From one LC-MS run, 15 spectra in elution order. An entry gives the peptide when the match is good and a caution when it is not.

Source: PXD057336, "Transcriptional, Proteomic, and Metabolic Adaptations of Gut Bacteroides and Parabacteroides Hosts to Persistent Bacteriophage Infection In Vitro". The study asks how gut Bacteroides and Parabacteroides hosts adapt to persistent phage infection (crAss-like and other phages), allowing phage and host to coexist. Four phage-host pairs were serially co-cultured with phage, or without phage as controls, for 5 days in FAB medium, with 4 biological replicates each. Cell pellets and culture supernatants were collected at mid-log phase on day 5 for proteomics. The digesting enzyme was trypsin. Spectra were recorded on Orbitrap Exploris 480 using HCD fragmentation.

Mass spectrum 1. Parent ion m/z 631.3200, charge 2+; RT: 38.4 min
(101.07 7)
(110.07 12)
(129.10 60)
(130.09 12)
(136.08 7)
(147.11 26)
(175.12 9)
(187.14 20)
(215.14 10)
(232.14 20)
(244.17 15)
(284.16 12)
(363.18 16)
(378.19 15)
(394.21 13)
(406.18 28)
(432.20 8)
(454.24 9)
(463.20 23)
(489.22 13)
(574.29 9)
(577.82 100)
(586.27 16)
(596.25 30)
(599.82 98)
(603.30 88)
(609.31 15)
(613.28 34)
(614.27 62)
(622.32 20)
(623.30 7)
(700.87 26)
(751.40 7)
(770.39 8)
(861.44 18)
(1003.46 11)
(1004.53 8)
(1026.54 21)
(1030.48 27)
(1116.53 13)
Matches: {"KNLRESGNMGR": 0.50, "MKEEIRQDGR": 0.05, "something unlisted": 0.45}
The evidence is split between these peptides.
Peak identities (top candidate): y1 at 175.12, y2 at 232.14, y3 at 363.18, y10-NH3 at 1116.53, prec-H2O²⁺ at 622.32

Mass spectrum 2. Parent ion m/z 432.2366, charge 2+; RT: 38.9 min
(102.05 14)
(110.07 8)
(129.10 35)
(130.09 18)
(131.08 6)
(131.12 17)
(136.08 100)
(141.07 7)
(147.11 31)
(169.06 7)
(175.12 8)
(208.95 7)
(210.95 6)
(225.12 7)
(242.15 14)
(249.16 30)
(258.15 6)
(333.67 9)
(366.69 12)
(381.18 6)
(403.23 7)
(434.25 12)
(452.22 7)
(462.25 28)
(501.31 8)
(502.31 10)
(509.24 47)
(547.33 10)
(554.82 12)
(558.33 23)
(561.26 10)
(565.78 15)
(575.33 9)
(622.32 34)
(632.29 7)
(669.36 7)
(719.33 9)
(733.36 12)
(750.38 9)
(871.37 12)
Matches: {"IQGLASM[Oxidation]K": 0.90}
Molecular formula: C36H66N10O12S | Error: +0.5 ppm | Bond coverage: 5 of 7
Peak identities: y1 at 147.11, y3 at 381.18, y4 at 452.22, y6 at 622.32, y7 at 750.38, b2 at 242.15, y1-H2O at 129.10, y1-NH3 at 130.09, y5-CH4SO at 501.31, y6-CH4SO at 558.33, y7-NH3 at 733.36, y7-H2O²⁺ at 366.69, b2-NH3 at 225.12
Likely interfering peptide: RFSALSANDNAK (3+, m/z 431.89): b4 at 462.25, y5 at 561.26, b5 at 575.33, y7 at 719.33

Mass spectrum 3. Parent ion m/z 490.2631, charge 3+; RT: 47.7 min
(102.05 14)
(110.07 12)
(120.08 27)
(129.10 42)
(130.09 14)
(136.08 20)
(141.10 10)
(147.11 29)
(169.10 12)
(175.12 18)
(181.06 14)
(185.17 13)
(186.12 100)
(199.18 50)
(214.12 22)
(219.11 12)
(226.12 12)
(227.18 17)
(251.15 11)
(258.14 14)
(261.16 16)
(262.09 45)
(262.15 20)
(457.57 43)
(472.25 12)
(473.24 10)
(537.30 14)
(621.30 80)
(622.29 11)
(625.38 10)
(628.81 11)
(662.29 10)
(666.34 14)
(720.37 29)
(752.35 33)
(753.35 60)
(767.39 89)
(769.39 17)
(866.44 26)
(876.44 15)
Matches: unassigned

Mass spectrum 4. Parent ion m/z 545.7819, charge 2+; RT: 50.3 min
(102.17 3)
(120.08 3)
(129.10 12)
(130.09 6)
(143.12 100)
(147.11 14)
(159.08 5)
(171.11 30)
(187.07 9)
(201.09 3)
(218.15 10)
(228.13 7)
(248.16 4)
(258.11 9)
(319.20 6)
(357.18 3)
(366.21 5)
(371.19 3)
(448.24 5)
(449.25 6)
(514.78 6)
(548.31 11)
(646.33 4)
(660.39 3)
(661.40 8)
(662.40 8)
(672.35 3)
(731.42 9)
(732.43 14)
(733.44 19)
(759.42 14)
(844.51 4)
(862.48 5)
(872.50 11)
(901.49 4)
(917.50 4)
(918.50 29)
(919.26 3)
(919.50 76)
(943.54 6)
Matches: unknown
Seems to contain ions of: AVGEAIVEATK (2+, m/z 544.30): y1 at 147.11, b2 at 171.11, b3 at 228.13, y2 at 248.16, y3 at 319.20, b4 at 357.18, y4 at 448.24, y6 at 660.39

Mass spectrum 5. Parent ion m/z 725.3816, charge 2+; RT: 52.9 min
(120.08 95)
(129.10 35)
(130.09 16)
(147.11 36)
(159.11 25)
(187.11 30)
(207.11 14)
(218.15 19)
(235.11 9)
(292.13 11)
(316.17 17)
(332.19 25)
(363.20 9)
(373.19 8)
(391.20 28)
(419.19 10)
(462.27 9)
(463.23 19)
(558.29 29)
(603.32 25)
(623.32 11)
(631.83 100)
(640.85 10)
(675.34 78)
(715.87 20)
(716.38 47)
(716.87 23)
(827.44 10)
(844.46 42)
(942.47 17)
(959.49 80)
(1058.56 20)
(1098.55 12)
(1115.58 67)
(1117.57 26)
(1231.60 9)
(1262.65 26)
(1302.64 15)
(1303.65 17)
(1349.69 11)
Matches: no confident match
Seems to contain ions of: VSFGVDQIRDNAK (2+, m/z 724.88): y1 at 147.11, b2 at 187.11, y2 at 218.15, y3 at 332.19, b4 at 391.20, y5 at 603.32, y7 at 844.46, y8 at 959.49, y9 at 1058.56, y10 at 1115.58, b10 at 1117.57, b11 at 1231.60, y11 at 1262.65, b12 at 1302.64, y12 at 1349.69

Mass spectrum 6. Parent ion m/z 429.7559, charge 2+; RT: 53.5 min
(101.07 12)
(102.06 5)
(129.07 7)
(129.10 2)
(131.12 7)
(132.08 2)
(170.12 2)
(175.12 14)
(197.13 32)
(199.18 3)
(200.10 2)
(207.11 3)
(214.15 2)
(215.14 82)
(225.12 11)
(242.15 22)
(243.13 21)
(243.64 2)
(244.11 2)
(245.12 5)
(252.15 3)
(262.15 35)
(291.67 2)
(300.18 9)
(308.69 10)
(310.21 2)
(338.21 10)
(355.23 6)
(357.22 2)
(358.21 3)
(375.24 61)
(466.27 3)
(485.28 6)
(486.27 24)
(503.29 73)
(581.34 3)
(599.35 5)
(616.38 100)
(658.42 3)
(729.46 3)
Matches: {"EILQISR": 0.95}
Molecular formula: C37H67N11O12 | Error: +0.2 ppm | Bond coverage: 6 of 6
Peak identities: y1 at 175.12, y2 at 262.15, y3 at 375.24, y4 at 503.29, y4²⁺ at 252.15, y5 at 616.38, y5²⁺ at 308.69, y6 at 729.46, b2 at 243.13, y2-NH3 at 245.12, y3-H2O at 357.22, y3-NH3 at 358.21, y4-H2O at 485.28, y4-NH3 at 486.27, y5-NH3 at 599.35, y5-NH3²⁺ at 300.18, b2-H2O at 225.12, b3-H2O at 338.21, b4-H2O at 466.27, a1 at 102.06, a2 at 215.14, int LQ-CO at 214.15, int LQ at 242.15, int ILQ at 355.23, Imm-Q at 101.07

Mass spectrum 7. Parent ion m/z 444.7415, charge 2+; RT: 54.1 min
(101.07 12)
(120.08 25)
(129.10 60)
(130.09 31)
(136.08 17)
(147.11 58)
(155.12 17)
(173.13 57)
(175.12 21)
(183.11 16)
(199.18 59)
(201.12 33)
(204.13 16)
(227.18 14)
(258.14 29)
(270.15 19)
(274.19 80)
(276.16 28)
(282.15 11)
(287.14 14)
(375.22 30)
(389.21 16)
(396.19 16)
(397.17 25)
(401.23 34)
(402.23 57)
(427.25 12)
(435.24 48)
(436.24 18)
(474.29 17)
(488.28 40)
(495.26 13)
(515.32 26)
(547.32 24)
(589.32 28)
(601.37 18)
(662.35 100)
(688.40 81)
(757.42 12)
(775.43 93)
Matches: none found

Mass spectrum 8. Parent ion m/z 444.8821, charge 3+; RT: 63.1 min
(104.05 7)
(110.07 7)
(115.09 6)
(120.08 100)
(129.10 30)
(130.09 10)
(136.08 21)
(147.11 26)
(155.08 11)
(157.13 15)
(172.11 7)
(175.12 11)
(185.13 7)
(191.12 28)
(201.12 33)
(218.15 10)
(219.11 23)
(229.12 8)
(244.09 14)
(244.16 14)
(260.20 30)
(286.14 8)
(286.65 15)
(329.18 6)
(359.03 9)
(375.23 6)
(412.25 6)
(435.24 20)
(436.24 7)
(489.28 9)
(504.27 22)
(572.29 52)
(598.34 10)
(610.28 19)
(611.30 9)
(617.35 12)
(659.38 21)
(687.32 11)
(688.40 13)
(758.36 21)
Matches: no confident match

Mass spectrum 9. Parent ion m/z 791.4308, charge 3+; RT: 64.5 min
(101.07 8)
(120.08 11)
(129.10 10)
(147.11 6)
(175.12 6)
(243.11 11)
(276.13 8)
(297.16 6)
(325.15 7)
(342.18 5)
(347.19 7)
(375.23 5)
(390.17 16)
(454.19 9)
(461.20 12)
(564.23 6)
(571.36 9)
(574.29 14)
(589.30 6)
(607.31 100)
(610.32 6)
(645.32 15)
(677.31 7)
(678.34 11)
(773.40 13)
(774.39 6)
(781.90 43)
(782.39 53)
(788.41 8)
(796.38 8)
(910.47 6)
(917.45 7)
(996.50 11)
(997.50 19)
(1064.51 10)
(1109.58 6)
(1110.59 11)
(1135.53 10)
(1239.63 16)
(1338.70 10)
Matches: no peptide assigned
Seems to contain ions of: GIFQAM[Oxidation]EGC[Carbamidomethyl]PVTVR (2+, m/z 790.88): y1 at 175.12, y3 at 375.23, y5 at 571.36, y7 at 788.41, y8 at 917.45, y10 at 1135.53

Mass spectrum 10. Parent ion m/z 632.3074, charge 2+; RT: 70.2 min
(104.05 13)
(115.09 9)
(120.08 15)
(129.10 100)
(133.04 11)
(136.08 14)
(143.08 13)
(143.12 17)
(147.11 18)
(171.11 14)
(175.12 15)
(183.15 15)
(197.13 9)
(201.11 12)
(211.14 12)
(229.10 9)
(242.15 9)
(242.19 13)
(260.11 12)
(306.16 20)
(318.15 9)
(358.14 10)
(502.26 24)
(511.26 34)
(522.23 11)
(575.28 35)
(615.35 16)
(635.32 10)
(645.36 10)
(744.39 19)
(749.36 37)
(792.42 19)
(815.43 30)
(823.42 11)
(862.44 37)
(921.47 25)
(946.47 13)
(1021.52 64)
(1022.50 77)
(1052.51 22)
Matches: {"AAVC[Carbamidomethyl]LNLTDMR": 0.90}
Molecular formula: C51H90N16O17S2 | Error: -8.6 ppm | Bond coverage: 8 of 10
Peak identities: y1 at 175.12, y2 at 306.16, y4 at 522.23, y5 at 635.32, y6 at 749.36, y7 at 862.44, b2 at 143.08, b3 at 242.15, a2 at 115.09, Imm-M at 104.05, Imm-C(cam) at 133.04
Likely interfering peptide: GIM[Oxidation]MAELPTER (2+, m/z 632.31): b2 at 171.11, b3 at 318.15, y4 at 502.26, y5 at 615.35, y6 at 744.39, y7 at 815.43, y8 at 946.47

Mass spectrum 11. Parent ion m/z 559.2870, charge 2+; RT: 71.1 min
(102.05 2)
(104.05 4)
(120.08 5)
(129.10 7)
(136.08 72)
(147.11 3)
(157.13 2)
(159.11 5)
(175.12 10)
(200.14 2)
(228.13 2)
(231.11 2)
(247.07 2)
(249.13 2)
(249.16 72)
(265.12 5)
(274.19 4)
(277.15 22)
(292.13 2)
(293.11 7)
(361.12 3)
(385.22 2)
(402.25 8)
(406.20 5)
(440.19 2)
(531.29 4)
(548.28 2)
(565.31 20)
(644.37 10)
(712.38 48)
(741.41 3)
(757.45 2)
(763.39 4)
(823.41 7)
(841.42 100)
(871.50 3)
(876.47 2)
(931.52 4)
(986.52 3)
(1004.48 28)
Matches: {"LYEFYQVR": 0.99}
Molecular formula: C54H76N12O14 | Error: -0.8 ppm | Bond coverage: 7 of 7
Peak identities: y1 at 175.12, y2 at 274.19, y3 at 402.25, y4 at 565.31, y5 at 712.38, y6 at 841.42, y7 at 1004.48, b2 at 277.15, b3 at 406.20, y3-NH3 at 385.22, y4-NH3 at 548.28, y6-H2O at 823.41, a2 at 249.16, int QV-CO at 200.14, int QV at 228.13, int YE-CO at 265.12, int YQ at 292.13, int YE at 293.11, Imm-E at 102.05, Imm-F at 120.08, Imm-Y at 136.08

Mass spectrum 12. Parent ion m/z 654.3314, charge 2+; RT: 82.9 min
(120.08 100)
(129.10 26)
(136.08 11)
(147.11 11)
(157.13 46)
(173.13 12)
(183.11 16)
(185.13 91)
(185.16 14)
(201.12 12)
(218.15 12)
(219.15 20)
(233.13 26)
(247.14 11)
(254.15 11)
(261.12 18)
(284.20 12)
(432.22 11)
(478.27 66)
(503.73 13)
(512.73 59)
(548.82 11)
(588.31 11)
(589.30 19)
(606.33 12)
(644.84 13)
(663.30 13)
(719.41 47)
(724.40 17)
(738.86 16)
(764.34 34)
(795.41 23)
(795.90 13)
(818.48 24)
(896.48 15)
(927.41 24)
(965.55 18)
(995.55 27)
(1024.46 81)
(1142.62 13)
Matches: unassigned

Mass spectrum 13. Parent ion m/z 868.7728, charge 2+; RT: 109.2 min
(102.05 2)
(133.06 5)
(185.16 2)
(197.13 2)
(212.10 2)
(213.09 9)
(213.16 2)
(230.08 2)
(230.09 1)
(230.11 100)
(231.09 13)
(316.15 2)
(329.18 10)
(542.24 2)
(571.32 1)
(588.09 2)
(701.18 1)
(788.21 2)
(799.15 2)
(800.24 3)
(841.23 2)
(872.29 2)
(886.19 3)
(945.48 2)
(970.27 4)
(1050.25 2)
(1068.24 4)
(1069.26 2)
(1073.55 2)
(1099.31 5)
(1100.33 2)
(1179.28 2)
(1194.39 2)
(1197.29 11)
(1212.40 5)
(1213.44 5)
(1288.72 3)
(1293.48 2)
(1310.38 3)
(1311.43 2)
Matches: none found

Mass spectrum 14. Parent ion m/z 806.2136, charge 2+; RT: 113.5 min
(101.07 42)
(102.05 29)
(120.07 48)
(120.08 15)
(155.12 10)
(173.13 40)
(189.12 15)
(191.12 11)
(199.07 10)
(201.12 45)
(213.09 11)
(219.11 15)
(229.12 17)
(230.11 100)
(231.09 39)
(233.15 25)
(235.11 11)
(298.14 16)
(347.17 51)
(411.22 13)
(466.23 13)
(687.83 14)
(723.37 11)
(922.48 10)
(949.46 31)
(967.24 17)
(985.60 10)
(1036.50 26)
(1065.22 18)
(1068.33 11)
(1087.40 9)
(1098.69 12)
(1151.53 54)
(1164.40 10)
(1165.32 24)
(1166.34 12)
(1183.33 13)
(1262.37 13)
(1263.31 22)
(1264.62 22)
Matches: unknown
Seems to contain ions of: FAQIDSPESGIMTSK (2+, m/z 805.89): b2 at 219.11, b3 at 347.17, y4 at 466.23, y7 at 723.37, y9 at 949.46, y10 at 1036.50, y11 at 1151.53, y12 at 1264.62

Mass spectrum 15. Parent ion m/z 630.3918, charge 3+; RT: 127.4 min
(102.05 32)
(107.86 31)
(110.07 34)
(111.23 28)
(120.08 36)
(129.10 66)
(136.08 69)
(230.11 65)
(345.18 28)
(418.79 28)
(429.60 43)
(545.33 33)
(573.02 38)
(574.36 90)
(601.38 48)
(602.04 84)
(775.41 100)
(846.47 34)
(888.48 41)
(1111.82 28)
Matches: {"KRPIPLLAKPAQC[Carbamidomethyl]LKR": 0.45, "something unlisted": 0.55}
Peak identities: y6 at 775.41